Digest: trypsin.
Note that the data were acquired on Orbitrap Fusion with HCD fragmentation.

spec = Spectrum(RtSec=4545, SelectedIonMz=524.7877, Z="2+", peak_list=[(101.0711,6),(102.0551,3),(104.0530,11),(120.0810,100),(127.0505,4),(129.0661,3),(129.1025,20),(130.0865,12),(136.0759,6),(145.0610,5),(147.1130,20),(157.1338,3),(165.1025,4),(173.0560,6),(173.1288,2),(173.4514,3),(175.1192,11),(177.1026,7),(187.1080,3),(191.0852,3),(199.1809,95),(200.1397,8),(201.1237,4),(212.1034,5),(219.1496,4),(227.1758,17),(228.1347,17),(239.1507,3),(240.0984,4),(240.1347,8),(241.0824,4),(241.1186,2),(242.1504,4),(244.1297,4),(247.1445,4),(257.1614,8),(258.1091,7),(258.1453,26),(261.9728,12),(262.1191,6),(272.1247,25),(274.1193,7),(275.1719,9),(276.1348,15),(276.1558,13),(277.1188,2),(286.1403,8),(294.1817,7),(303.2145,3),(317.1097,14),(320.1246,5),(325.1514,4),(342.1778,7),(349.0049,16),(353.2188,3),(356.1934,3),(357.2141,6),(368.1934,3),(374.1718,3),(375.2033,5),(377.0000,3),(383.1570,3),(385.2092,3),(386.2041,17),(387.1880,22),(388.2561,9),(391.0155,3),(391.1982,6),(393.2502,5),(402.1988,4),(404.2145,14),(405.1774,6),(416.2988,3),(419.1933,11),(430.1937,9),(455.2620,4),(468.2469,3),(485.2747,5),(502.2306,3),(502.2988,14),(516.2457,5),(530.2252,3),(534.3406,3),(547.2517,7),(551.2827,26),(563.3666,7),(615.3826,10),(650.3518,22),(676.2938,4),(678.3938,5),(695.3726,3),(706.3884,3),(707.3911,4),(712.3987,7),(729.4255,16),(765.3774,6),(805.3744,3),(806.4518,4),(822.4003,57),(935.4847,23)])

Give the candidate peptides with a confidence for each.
{"ILGDVFQEK": "99%"}

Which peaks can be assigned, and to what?
immonium Q (101.0711) | immonium E (102.0551) | immonium F (120.0810) | y1-H2O (129.1025) | y1-NH3 (130.0865) | internal GD-CO (145.0610) | y1 (147.1130) | internal GD (173.0560) | a2 (199.1809) | internal VF-CO (219.1496) | b2 (227.1758) | internal QE-H2O (240.0984) | internal VF (247.1445) | internal QE (258.1091) | y2-H2O (258.1453) | internal GDV (272.1247) | internal FQ (276.1348) | y2 (276.1558) | internal LGD (286.1403) | internal VFQ (375.2033) | internal LGDV (385.2092) | y3-H2O (386.2041) | y3-NH3 (387.1880) | y3 (404.2145) | internal FQE (405.1774) | internal GDVF (419.1933) | y8(2+) (468.2469) | y4 (551.2827) | y5 (650.3518) | y6 (765.3774) | y7-NH3 (805.3744) | y7 (822.4003) | y8 (935.4847)

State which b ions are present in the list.
b2.

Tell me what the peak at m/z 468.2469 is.
m/z 468.2469 is y8(2+): the last 8 residues (LGDVFQEK), charge 2+.

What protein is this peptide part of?
FMN-binding domain protein (HMPREF0397_1354, D5RDR9), residues 293 to 301.

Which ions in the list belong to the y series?
y1, y2, y3, y4, y5, y6, y7 and y8.